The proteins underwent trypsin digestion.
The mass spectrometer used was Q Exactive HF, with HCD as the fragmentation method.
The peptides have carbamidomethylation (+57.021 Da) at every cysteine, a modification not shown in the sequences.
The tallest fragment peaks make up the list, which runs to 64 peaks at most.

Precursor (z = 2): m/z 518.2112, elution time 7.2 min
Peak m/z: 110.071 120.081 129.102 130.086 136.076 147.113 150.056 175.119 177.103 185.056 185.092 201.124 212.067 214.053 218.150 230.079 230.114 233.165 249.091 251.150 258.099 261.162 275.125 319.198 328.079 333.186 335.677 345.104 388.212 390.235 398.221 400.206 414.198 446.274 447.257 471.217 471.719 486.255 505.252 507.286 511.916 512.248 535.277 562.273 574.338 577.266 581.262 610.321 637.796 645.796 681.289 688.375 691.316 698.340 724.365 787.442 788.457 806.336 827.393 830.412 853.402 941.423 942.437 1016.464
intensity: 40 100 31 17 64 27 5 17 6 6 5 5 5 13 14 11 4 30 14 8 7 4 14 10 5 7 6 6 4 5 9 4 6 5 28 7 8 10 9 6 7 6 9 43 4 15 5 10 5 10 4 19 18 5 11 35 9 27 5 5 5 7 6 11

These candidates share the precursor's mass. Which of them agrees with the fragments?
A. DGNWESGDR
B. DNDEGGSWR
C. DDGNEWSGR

DNDEGGSWR, choice B. Ion matches (b and y): 1 for A, 7 for B and 2 for C.

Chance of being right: 99%
Ion assignments:
- 562.273: y5
- 806.336: y7
- 691.316: y6
- 175.119: y1
- 230.079: b2
- 505.252: y4
- 345.104: b3
- 328.079: b3-NH3
- 212.067: b2-H2O